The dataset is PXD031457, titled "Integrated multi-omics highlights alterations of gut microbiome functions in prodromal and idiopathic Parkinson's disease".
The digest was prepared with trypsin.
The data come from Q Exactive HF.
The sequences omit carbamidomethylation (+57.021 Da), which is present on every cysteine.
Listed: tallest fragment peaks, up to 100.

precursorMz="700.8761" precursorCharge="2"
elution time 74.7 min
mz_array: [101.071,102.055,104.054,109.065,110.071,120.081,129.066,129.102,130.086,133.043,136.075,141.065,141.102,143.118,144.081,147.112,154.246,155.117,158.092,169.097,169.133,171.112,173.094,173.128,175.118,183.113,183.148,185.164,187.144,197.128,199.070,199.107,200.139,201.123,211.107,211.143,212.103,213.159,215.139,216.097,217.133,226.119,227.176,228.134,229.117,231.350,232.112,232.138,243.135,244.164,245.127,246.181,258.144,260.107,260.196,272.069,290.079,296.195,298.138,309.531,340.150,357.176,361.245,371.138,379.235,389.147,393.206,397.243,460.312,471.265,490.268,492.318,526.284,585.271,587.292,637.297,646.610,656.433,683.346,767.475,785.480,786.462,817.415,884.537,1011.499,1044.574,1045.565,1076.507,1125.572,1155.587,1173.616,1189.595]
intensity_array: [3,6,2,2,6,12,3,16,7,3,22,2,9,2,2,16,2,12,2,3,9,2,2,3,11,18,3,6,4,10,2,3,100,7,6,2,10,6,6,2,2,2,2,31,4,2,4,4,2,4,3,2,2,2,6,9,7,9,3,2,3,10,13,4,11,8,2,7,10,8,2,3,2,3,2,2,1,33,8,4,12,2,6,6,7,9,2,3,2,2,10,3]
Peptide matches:
1. NIECVEPVVTIK	very strong, 99%
Elemental formula: C61H105N15O20S; Monoisotopic mass: 1399.7381 Da; Error: -0.3 ppm; Share of listed intensity explained: 64%; Backbone bonds with an ion: 9 of 11; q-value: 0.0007; Observed mass: 1399.738 Da
Marked peaks: y1+ = 147.11, y2+ = 260.20, y3+ = 361.25, y4+ = 460.31, y6+ = 656.43, y7+ = 785.48, y8+ = 884.54, y9+ = 1044.57, y10+ = 1173.62, b2+ = 228.13, b3+ = 357.18, y1-H2O+ = 129.10, y1-NH3+ = 130.09, b2-NH3+ = 211.11, b3-NH3+ = 340.15, a2+ = 200.14, int(PV-CO) = 169.13, int(VT-CO) = 173.13, int(VT-H2O) = 183.11, int(TI-CO) = 187.14, int(PV) = 197.13, int(VT) = 201.12, int(TI) = 215.14, int(VE) = 229.12, int(CV-CO) = 232.11, int(IE) = 243.14, int(CV) = 260.11, int(EC-H2O) = 272.07, int(EC) = 290.08, int(PVV) = 296.20, int(ECV-H2O) = 371.14, int(ECV) = 389.15, int(PVVT) = 397.24, imm E = 102.06, imm C(cam) = 133.04, y9+ iso1 = 1045.57